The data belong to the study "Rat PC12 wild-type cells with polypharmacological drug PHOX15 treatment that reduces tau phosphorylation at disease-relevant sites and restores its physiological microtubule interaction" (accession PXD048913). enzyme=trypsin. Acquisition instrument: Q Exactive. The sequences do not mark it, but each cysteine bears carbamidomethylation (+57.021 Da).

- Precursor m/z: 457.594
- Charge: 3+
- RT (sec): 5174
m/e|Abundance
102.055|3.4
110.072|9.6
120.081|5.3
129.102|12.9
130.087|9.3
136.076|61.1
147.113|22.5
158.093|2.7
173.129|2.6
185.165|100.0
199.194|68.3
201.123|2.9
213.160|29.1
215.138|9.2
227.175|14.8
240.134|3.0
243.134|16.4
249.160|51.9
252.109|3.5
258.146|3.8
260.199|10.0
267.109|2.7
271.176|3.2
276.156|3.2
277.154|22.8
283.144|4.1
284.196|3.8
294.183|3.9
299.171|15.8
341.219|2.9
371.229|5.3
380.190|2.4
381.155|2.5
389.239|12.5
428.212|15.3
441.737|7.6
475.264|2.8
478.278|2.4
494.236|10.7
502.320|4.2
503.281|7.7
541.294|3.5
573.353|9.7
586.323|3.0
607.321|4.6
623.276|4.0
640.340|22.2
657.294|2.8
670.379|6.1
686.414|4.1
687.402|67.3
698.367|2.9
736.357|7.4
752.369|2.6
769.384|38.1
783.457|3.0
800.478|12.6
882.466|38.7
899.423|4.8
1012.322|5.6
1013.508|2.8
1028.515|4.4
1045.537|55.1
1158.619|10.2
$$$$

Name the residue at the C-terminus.
Lysine [K].

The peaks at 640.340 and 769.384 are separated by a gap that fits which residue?
The distance between the peaks is 129.044, which fits the residue mass of glutamate (E), 129.043.

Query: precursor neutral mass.
Subtract 1.00728 from the m/z and multiply the result by 3: 1369.760 Da.

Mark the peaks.
y(1) +K 147.113
y(2) +E 276.156
y(3) +L 389.239
y(4) +N 503.281
y(5) +H 640.340
y(6) +E 769.384
y(7) +L 882.466
y(7)++ 441.737
y(8) +Y 1045.537
y(9) +I 1158.619
b(2) +LV 213.160
y(1)-H2O 129.102
y(1)-NH3 130.087
y(2)-H2O 258.146
y(3)-H2O 371.229
y(8)-NH3 1028.515
a(2) 185.165
int. LE-CO 215.138
int. LE 243.134
int. IY-CO 249.160
int. HN 252.109
int. EH 267.109
int. IY 277.154
int. LEH 380.190
int. EHN 381.155
int. LEHN 494.236
immonium E 102.055
immonium H 110.072
immonium Y 136.076

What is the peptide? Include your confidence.
LVIYLEHNLEK, probability 0.99

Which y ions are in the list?
y1, y2, y3, y4, y5, y6, y7, y8 and y9.

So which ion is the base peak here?
m/z 185.165 corresponds to a(2), i.e. the first 2 residues (LV), charge 1+, minus CO.